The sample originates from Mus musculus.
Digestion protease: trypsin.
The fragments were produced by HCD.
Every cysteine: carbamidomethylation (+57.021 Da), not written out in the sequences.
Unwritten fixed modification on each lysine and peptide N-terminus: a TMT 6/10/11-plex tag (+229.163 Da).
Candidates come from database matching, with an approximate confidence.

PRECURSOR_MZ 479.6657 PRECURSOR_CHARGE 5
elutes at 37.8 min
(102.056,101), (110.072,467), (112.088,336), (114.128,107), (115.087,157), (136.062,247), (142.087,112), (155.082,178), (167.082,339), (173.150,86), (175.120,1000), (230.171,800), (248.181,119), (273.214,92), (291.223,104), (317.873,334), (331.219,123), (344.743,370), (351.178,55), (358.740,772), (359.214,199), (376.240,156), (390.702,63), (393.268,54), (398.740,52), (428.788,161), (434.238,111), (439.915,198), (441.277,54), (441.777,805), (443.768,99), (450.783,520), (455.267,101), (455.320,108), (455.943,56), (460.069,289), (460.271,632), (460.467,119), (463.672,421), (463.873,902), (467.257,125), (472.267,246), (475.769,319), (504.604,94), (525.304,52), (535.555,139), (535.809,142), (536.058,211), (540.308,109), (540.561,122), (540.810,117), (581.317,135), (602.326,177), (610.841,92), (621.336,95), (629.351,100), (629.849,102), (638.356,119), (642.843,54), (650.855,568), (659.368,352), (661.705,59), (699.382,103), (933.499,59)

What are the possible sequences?
EKPS[+79.9663]PPGGRPGLSQHRR (confident, 99%)

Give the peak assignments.
102.056 imm E
110.072 imm H
112.088 imm R-NH3
155.082 internal PG
175.120 y1
230.171 whole tag
331.219 y2
358.740 b2^2
359.214 b1
439.915 y12^3
441.777 b4-H3PO4^2
455.320 internal KP
460.069 p-H3PO4^5
460.271 p-H3PO4^5 isotope
460.467 p-H3PO4^5 2nd isotope
467.257 y8-NH3^2
472.267 y13^3
475.769 y8^2
602.326 y11-NH3^2
610.841 y11^2
650.855 y12-NH3^2
659.368 y12^2
699.382 y13-NH3^2
933.499 y8-NH3